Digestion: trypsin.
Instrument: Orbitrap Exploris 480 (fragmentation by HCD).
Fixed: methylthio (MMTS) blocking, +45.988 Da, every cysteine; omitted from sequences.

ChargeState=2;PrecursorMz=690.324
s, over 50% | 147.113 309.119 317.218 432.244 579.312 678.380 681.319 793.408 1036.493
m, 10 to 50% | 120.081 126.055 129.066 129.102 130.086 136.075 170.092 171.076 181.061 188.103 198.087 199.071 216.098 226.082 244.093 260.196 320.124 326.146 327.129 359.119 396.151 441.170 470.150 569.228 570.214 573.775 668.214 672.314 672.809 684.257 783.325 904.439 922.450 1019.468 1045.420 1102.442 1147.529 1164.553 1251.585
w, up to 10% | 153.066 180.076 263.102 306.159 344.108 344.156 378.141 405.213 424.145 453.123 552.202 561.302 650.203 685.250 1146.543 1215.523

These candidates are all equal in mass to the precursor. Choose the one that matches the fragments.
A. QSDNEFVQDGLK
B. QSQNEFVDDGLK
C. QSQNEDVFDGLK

QSQNEDVFDGLK, option C. How many b and y ions match? 7 for A, 11 for B and 13 for C.

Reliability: near certain, 99%
Matched peaks:
y(3) 317.218
y(5) 579.312
y(1) 147.113
p-H2O++ 681.319
y(7) 793.408
y(9) 1036.493
y(6) 678.380
y(4) 432.244
b(2)-H2O 198.087
y(8) 922.450
y(1)-H2O 129.102
b(2) 216.098
y(1)-NH3 130.086
imm. F 120.081
b(6)-H2O 684.257
b(2)-NH3 199.071
y(11) 1251.585
b(10)-H2O 1102.442
b(7)-H2O 783.325
a(2) 188.103
y(10)-NH3 1147.529
internal FDG 320.124
y(8)-H2O 904.439
internal NE-H2O 226.082
b(9)-H2O 1045.420
b(3)-NH3 327.129
y(9)-NH3 1019.468
b(3)-H2O 326.146
internal NE 244.093
b(5)-NH3 570.214
y(10) 1164.553
y(2) 260.196
internal NED 359.119
b(5)-H2O 569.228
b(4)-NH3 441.170
y(10)-H2O++ 573.775
b(11)-H2O 1215.523
internal FD 263.102
y(10)-H2O 1146.543
y(5)-H2O 561.302
b(3) 344.156